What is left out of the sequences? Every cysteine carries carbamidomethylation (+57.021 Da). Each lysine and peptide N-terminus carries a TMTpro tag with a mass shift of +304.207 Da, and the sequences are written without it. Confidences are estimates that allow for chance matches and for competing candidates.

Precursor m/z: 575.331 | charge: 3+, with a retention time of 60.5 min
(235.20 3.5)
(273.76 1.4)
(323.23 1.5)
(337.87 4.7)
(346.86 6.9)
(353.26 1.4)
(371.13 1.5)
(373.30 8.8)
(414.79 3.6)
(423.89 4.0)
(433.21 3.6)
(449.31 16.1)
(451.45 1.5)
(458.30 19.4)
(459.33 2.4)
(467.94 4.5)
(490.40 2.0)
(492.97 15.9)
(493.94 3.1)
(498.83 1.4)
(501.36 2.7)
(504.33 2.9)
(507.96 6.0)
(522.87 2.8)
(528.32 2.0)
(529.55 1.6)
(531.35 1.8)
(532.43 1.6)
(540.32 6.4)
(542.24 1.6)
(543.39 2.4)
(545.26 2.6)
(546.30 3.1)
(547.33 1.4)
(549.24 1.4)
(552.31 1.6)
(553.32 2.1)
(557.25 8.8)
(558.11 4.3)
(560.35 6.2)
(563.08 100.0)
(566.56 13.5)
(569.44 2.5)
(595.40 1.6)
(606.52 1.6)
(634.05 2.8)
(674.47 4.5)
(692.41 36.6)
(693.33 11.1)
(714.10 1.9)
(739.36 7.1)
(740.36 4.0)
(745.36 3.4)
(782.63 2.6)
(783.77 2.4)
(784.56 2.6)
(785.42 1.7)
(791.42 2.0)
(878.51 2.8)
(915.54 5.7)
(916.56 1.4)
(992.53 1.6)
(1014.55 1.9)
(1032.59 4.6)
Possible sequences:
- QLQATSVPHPVSR: confident, 99%
Elemental formula: C69[13C]7H127N21[15N]2O22
Monoisotopic mass: 1722.9702 Da
Share of listed intensity explained: 30%
Protein's organism: Homo sapiens
Stretches of unproven order: P8-H9, P10-R13
Assigned peaks: 346.86 -> y(6)++ | 373.30 -> b(4)++ | 433.21 -> b(1) | 458.30 -> y(4) | 459.33 -> y(4) M+1 | 490.40 -> y(9)++ | 546.30 -> b(2) | 547.33 -> b(2) M+1 | 634.05 -> b(9)++ | 674.47 -> b(3) | 692.41 -> y(6) | 693.33 -> y(6) M+1 | 791.42 -> y(7) | 878.51 -> y(8) | 915.54 -> b(6)-H2O | 1032.59 -> b(7)

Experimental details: The sample was prepared from Homo sapiens. Sample conditions: strain: HEK293; material: streptavidin pulldown of cell lysate; extract: biotinylated proteins (BASU proximity labelling, streptavidin enrichment); mixed conditions: ZIKV sfRNA-BoxB or control RNA motif, Zika virus or mock infection. enzyme=trypsin. MS instrument: Q Exactive HF | fragmentation: CID. Fragments were measured at unit resolution, so match them within 0.5 m/z.